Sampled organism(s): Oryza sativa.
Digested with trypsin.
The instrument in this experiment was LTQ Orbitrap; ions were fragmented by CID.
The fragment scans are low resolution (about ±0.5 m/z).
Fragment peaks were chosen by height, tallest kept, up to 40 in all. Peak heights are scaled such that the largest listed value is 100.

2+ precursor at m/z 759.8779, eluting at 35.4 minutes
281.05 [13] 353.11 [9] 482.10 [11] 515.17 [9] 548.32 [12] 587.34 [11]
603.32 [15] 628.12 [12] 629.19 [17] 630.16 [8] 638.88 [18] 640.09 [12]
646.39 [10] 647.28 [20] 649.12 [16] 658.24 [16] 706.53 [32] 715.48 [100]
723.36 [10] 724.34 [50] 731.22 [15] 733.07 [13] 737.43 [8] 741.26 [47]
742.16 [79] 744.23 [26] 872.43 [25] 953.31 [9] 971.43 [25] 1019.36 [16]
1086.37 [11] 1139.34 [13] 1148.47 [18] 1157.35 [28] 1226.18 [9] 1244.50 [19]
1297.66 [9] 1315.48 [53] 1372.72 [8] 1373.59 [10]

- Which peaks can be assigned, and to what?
  y6 (548.32) | y8 (744.23) | y10 (1019.36) | y11 (1148.47) | y12++ (638.88) | b8 (971.43) | b9 (1086.37) | b10 (1157.35) | b11 (1244.50) | b12 (1315.48) | b12++ (658.24) | b13++ (715.48) | b3-H2O (353.11) | b4-H2O (482.10) | b8-H2O (953.31) | b12-H2O (1297.66) | b5-H2O or y7-H2O (629.19) | b5 or y7 (647.28) | y9 or b7 (872.43)

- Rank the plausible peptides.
  * ELQEFKPVDASANA [99%]

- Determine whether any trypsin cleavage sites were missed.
  Zero missed sites.

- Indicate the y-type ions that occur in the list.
  y6, y8, y10, y11 and y12.

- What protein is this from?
  Cysteine proteinase inhibitor 1 (Os01g0803200, P09229), residues 127 to 140; the same sequence is also encoded elsewhere (other genes: 1).